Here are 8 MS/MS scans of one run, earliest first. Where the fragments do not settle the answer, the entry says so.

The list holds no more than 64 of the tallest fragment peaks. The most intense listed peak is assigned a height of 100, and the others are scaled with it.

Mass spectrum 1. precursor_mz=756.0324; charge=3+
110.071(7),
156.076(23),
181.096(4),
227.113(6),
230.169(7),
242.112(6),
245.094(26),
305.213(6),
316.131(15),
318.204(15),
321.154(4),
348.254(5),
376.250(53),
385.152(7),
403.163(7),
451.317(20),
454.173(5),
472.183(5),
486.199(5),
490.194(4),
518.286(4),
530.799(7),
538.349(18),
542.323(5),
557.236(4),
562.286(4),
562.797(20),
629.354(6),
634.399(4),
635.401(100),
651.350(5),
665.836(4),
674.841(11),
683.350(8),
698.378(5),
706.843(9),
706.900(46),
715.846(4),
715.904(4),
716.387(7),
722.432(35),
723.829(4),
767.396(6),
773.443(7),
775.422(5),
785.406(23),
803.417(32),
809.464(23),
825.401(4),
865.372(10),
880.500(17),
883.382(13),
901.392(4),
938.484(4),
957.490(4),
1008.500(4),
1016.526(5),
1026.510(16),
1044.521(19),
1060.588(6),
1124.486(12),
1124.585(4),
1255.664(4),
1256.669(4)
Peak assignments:
int SPG: 242.112
int PM(+15.99): 245.094
tag ion: 305.213
int PM(+15.99)A: 316.131
y3++: 318.204
a1: 348.254
b1: 376.250
int SPM(+15.99)A: 403.163
y1: 451.317
int PGSPM(+15.99): 486.199
int PM(+15.99)ASS: 490.194
y8-CH4SO++: 530.799
y2: 538.349
b3-H3PO4: 542.323
int PGSPM(+15.99)A: 557.236
y8++: 562.797
b4-H3PO4: 629.354
y3: 635.401
y11-CH4SO++: 651.350
y11-NH3++: 674.841
y11++: 683.350
b5-H3PO4: 716.387
y4: 722.432
b6-H3PO4: 803.417
y5: 809.464
y6: 880.500
b6-H2O: 883.382
b6: 901.392
b8-H3PO4: 957.490
b9-H3PO4: 1044.521
y8-CH4SO: 1060.588
b9-H2O: 1124.486
y8: 1124.585
Match: (+304.21)-APS(+79.97)SSSPGSPM(+15.99)ASSPSK(+304.21) (confidence 50%) or (+304.21)-APSS(+79.97)SSPGSPM(+15.99)ASSPSK(+304.21) (confidence 30%) or (+304.21)-APSSSS(+79.97)PGSPM(+15.99)ASSPSK(+304.21) (confidence 10%) or (+304.21)-APSSS(+79.97)SPGSPM(+15.99)ASSPSK(+304.21) (confidence 5%)

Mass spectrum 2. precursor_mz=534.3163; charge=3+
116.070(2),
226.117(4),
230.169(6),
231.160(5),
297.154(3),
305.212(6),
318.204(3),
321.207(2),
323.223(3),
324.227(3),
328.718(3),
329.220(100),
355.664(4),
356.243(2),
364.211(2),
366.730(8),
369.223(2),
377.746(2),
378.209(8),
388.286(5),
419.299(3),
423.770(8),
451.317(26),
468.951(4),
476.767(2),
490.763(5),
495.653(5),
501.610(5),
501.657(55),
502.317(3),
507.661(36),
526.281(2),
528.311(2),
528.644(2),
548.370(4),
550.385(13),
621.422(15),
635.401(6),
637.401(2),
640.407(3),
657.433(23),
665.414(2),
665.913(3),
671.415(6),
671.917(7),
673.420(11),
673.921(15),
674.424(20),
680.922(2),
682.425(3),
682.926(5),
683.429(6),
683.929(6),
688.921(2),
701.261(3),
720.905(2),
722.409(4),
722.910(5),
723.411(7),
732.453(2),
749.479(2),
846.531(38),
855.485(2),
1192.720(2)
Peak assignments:
int PQ: 226.117
b1++: 231.160
int PQA: 297.154
tag ion: 305.212
b3-H3PO4++: 329.220
y4-NH3++: 366.730
b4-H3PO4++: 377.746
b3++: 378.209
y5++: 423.770
y1: 451.317
b5++: 490.763
precursor-H3PO4+++: 501.657
b6++: 526.281
precursor-H2O+++: 528.311
precursor-NH3+++: 528.644
y2: 550.385
y3: 621.422
b3-H3PO4: 657.433
y4-NH3: 732.453
y4: 749.479
y5: 846.531
Match: (+304.21)-RLT(+79.97)PQAVK(+304.21) (confidence 98%)

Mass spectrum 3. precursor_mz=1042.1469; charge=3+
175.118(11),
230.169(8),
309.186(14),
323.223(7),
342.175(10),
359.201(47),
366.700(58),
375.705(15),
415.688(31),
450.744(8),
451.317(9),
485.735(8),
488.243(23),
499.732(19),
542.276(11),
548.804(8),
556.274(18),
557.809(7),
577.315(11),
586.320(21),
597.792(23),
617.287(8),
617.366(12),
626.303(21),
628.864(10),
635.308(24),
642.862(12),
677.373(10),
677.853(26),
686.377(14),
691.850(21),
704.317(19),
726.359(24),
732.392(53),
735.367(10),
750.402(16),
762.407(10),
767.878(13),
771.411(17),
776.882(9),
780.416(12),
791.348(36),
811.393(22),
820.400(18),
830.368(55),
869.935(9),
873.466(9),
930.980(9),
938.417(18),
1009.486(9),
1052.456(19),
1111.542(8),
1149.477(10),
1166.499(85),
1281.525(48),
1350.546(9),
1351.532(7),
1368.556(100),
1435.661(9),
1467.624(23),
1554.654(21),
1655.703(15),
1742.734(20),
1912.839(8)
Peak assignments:
y1: 175.118
b3-H3PO4++: 309.186
y3-NH3: 342.175
y3: 359.201
b4-H3PO4++: 366.700
b4++: 415.688
b6-H3PO4++: 450.744
y4: 488.243
b6++: 499.732
b7++: 556.274
b8-H3PO4++: 557.809
b9-H3PO4++: 586.320
b8-H2O++: 597.792
y5: 617.287
b3-H3PO4: 617.366
b9-H2O++: 626.303
b9++: 635.308
b10-H3PO4++: 642.862
b11-H3PO4++: 686.377
b10++: 691.850
y6: 704.317
b11-H2O++: 726.359
b4-H3PO4: 732.392
b11++: 735.367
b12-H2O++: 776.882
b13-H3PO4++: 780.416
y7: 791.348
b13-H2O++: 820.400
b4: 830.368
b14-H2O++: 869.935
b15-H3PO4++: 873.466
b16-H3PO4++: 930.980
y8: 938.417
precursor-H3PO4+++: 1009.486
y9: 1052.456
b7: 1111.542
y10-NH3: 1149.477
y10: 1166.499
y11: 1281.525
y12-H2O: 1350.546
y12-NH3: 1351.532
y12: 1368.556
y13: 1467.624
y14: 1554.654
y15: 1655.703
y16: 1742.734
y18: 1912.839
Match: (+304.21)-RSS(+79.97)DPALTGLSTSVSDNNFSSEEPSR (confidence 50%) or (+304.21)-RS(+79.97)SDPALTGLSTSVSDNNFSSEEPSR (confidence 50%)

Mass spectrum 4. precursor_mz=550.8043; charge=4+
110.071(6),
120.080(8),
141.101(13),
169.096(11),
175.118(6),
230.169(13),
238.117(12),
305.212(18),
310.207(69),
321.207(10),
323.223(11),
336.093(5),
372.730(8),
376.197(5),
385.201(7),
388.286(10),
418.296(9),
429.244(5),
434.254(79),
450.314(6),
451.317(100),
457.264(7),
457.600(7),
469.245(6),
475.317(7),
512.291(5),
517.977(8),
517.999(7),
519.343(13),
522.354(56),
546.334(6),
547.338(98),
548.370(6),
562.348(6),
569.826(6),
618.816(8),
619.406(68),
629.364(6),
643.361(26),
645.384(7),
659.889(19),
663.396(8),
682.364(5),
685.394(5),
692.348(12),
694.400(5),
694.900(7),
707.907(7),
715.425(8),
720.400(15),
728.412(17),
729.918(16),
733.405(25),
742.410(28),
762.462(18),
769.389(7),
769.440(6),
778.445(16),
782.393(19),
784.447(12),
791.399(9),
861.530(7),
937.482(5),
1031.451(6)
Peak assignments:
imm(F): 120.080
int PA-CO: 141.101
int PA: 169.096
tag ion: 305.212
y3++: 310.207
int PAS(+79.97): 336.093
b1: 434.254
y1: 451.317
a2: 519.343
y2: 522.354
b2: 547.338
b8-H3PO4++: 569.826
b8++: 618.816
y3: 619.406
b9-H3PO4++: 643.361
y9++: 659.889
b9++: 692.348
y10-H3PO4++: 694.400
y10-H3PO4++ iso1: 694.900
b4: 715.425
y11-H3PO4++: 729.918
b11-H3PO4++: 742.410
y12-H3PO4++: 778.445
b11-H2O++: 782.393
b5-H3PO4: 784.447
b11++: 791.399
Match: (+304.21)-EIPAS(+79.97)PTRFPTPAK(+304.21) (confidence 98%)

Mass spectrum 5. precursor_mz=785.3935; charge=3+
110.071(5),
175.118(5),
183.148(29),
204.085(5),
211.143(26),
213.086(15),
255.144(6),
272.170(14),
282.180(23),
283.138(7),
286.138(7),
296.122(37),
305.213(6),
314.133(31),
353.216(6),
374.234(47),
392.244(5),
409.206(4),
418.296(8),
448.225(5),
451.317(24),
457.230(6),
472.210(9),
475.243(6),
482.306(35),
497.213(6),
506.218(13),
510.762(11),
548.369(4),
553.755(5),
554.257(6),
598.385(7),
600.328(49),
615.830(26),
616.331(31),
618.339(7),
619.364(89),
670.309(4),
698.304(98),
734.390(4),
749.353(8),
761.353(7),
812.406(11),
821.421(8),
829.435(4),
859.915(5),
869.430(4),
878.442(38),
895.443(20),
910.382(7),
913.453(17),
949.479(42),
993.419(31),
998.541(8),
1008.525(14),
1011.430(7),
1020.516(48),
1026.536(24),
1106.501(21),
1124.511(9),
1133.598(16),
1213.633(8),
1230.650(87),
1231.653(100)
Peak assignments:
imm(H): 110.071
y1: 175.118
int LP-CO: 183.148
int LP: 211.143
int PD: 213.086
y2-NH3: 255.144
y2: 272.170
int PLA: 282.180
int PDT-H2O: 296.122
tag ion: 305.213
int PDT: 314.133
int PLAA: 353.216
b1: 472.210
y9++: 475.243
y4: 482.306
y10++: 510.762
b3-H3PO4: 600.328
y12++: 615.830
y12++ iso1: 616.331
y5: 619.364
a3: 670.309
b3: 698.304
y6: 734.390
b5-H3PO4: 812.406
y7: 821.421
y8: 878.442
b5: 910.382
b6-H3PO4: 913.453
y9: 949.479
b6-H2O: 993.419
b6: 1011.430
y10: 1020.516
b7-H3PO4: 1026.536
b7-H2O: 1106.501
b7: 1124.511
y11: 1133.598
y12-NH3: 1213.633
y12: 1230.650
y12 iso1: 1231.653
Match: (+304.21)-S(+79.97)PEPDTLPLAAGSDHPLPR (confidence 98%)

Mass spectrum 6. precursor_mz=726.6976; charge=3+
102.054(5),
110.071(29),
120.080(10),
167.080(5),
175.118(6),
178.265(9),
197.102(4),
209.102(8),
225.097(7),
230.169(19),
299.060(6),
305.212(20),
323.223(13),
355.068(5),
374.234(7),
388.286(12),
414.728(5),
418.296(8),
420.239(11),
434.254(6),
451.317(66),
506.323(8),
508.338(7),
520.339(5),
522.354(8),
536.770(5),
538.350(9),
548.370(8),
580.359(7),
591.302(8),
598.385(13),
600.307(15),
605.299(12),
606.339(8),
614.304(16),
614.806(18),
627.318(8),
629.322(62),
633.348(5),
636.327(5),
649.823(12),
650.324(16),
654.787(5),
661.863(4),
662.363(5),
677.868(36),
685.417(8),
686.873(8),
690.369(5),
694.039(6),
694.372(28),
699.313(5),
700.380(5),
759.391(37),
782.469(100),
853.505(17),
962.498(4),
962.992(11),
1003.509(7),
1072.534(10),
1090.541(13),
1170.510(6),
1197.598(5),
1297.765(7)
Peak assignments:
imm(H): 110.071
imm(F): 120.080
int SH-CO: 197.102
int HA: 209.102
int SH: 225.097
tag ion: 305.212
b1: 420.239
y1: 451.317
y2: 598.385
b9-H3PO4++: 614.304
b9-H3PO4++ iso1: 614.806
b3: 633.348
b10-H3PO4++: 649.823
b10-H3PO4++ iso1: 650.324
y3: 685.417
b4: 690.369
precursor-H3PO4+++: 694.039
b5-H3PO4: 759.391
y4: 782.469
y5: 853.505
b7-H3PO4: 1003.509
b8-H3PO4: 1090.541
b8-H2O: 1170.510
Match: (+304.21)-DVNGS(+79.97)PFSHAPSFK(+304.21) (confidence 98%)

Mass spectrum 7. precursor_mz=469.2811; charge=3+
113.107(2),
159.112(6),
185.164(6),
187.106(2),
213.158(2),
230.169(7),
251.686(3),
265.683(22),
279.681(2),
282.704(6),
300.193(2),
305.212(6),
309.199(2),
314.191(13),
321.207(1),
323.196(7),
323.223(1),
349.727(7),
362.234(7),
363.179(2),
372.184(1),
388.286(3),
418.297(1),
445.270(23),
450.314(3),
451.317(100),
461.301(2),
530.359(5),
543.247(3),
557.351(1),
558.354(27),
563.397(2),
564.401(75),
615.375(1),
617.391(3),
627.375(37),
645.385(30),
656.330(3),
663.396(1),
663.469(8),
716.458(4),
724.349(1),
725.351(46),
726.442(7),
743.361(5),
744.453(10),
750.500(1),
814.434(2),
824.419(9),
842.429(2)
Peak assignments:
int SV-CO: 159.112
int VL-CO: 185.164
int SV: 187.106
int VL: 213.158
y2++: 282.704
tag ion: 305.212
b1: 362.234
b2-H3PO4: 445.270
y1: 451.317
b2: 543.247
b3-H3PO4: 558.354
y2: 564.401
b4-H3PO4: 645.385
b3: 656.330
y3: 663.469
b4-H2O: 725.351
b4: 743.361
b5-H3PO4: 744.453
y4: 750.500
a5: 814.434
b5-H2O: 824.419
b5: 842.429
Match: (+304.21)-GT(+79.97)LSVLK(+304.21) (confidence 99%)

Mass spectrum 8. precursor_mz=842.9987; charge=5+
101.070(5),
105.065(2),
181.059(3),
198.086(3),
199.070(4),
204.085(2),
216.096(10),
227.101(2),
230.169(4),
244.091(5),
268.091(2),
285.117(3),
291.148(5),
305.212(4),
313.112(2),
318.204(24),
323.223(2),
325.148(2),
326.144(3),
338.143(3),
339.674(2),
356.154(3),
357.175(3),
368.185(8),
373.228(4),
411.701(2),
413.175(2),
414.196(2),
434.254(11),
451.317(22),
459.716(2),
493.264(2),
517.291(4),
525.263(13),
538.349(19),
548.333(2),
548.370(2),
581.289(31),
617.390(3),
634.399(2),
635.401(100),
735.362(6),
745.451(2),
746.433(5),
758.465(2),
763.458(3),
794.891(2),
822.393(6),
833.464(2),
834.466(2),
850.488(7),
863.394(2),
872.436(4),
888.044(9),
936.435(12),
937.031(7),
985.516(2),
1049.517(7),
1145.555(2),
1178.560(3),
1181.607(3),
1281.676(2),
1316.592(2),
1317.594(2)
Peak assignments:
imm(Q): 101.070
int QS-H2O: 198.086
int QS: 216.096
int PE: 227.101
int DQ: 244.091
tag ion: 305.212
y3++: 318.204
int PGSN: 356.154
int NIE: 357.175
y4-H2O++: 373.228
b1: 434.254
y1: 451.317
b2-CH4SO: 517.291
y2: 538.349
b2: 581.289
y3-H2O: 617.390
y3: 635.401
b4: 735.362
y4-H2O: 745.451
y4-NH3: 746.433
y4: 763.458
b5: 822.393
y5-NH3: 833.464
y5: 850.488
b6-CH4SO: 872.436
b6: 936.435
b7-CH4SO: 985.516
b7: 1049.517
b8: 1178.560
Match: (+304.21)-EM(+15.99)PGSNIES(+79.97)S(+79.97)PEVEERPAVLSALDQSQSQPSK(+304.21) (confidence 25%) or (+304.21)-EM(+15.99)PGSNIESS(+79.97)PEVEERPAVLSALDQS(+79.97)QSQPSK(+304.21) (confidence 25%) or (+304.21)-EM(+15.99)PGSNIESS(+79.97)PEVEERPAVLS(+79.97)ALDQSQSQPSK(+304.21) (confidence 10%) or (+304.21)-EM(+15.99)PGSNIES(+79.97)SPEVEERPAVLSALDQS(+79.97)QSQPSK(+304.21) (confidence 10%)

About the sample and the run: Phosphoproteomics runs (pSer/pThr/pTyr) of TMT-labelled multiplexed samples, acquired in several TMT batches, each fractionated before LC-MS. Experimental condition: fraction: 5. Protease: trypsin. Fragmented using HCD.